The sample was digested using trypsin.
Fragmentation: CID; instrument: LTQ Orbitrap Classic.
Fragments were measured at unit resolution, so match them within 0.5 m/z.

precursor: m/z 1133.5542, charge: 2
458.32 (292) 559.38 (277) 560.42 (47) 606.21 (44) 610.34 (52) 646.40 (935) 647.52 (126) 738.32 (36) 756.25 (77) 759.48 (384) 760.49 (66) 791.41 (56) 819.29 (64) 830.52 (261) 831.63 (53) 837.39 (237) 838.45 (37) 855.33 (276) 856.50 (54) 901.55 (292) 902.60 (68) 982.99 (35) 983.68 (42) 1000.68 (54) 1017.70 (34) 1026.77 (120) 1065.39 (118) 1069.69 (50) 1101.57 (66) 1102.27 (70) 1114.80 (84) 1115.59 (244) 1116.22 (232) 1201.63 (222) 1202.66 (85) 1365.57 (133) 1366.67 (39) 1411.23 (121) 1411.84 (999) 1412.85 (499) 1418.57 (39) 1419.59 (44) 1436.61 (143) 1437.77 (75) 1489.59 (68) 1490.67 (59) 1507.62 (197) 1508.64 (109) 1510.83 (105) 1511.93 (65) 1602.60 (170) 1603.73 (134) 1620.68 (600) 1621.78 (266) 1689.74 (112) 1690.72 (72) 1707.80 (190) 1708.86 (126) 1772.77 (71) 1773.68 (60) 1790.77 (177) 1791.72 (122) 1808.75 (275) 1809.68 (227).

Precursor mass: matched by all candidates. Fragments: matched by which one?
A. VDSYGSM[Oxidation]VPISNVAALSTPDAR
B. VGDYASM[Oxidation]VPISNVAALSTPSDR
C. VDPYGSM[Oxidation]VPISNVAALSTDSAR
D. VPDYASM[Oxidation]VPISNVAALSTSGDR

Candidate A. For the b and y ions, the match counts are 22 for A, 1 for B, 2 for C and 1 for D.

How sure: 99%
Fragment ions: 458.32: y4 | 559.38: y5 | 560.42: y5 isotope | 646.40: y6 | 647.52: y6 isotope | 738.32: b7-H2O | 756.25: b7 | 759.48: y7 | 760.49: y7 isotope | 830.52: y8 | 831.63: y8 isotope | 837.39: b8-H2O | 838.45: b8-H2O isotope | 855.33: b8 | 856.50: b8 isotope | 901.55: y9 | 902.60: y9 isotope | 982.99: y19^2 | 1000.68: y10 | 1017.70: y20-H2O^2 | 1026.77: y20^2 | 1065.39: b10 | 1114.80: y11 | 1201.63: y12 | 1202.66: y12 isotope | 1365.57: b13 | 1366.67: b13 isotope | 1411.84: y14 | 1412.85: y14 isotope | 1418.57: b14-H2O | 1419.59: b14-NH3 | 1436.61: b14 | 1437.77: b14 isotope | 1489.59: b15-H2O | 1507.62: b15 | 1508.64: b15 isotope | 1510.83: y15 | 1511.93: y15 isotope | 1602.60: b16-H2O | 1603.73: b16-H2O isotope | 1620.68: b16 | 1621.78: b16 isotope | 1689.74: b17-H2O | 1707.80: b17 | 1708.86: b17 isotope | 1790.77: b18-H2O | 1791.72: b18-H2O isotope | 1808.75: b18 | 1809.68: b18 isotope